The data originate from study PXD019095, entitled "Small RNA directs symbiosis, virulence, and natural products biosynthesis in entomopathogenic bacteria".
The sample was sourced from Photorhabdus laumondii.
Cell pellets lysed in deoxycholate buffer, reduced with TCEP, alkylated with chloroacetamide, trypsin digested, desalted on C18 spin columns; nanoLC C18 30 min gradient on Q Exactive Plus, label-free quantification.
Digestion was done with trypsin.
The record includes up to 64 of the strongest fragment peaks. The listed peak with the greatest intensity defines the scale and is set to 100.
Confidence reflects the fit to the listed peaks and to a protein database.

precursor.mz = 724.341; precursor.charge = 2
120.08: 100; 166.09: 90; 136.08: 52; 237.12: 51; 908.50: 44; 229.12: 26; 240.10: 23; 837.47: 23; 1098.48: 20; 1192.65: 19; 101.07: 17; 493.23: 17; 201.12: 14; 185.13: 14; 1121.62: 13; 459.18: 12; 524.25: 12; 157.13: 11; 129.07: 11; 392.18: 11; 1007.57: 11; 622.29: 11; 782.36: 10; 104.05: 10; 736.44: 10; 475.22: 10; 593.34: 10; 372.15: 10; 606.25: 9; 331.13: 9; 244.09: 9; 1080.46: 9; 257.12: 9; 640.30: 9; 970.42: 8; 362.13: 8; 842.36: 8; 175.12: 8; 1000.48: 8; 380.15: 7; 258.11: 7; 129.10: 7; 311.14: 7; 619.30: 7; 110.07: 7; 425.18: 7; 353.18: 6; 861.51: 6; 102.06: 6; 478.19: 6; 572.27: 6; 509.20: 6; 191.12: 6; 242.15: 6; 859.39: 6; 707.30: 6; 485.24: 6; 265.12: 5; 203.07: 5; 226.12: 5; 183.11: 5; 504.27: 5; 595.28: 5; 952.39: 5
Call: LDYTFSDQQLAF
Confidence in the match: 99%
Runners-up: none
Modifications: none
Cleavages seen: 9 of 11
From protein: Aminopeptidase N (pepN, A0A6L9JHA6)
Residues: 542-553
Taxon: Photorhabdus laumondii
Specificity: one end was not made by the enzyme
Peaks accounted for: 120.08: imm. F, 166.09: y1, 136.08: imm. Y, 237.12: y2, 229.12: b2, 1098.48: b9, 101.07: imm. Q, 493.23: b4, 201.12: a2, 185.13: internal LA, 459.18: internal SDQQ, 157.13: internal LA-CO, 392.18: b3, 622.29: b5-H2O, 475.22: b4-H2O, 372.15: internal DQQ, 331.13: internal SDQ, 244.09: internal DQ, 1080.46: b9-H2O, 257.12: internal QQ, 640.30: b5, 970.42: b8, 362.13: internal DYT-H2O, 842.36: b7, 380.15: internal DYT, 478.19: internal FSDQ, 242.15: internal QL, 485.24: internal DQQL, 265.12: internal YT, 203.07: internal SD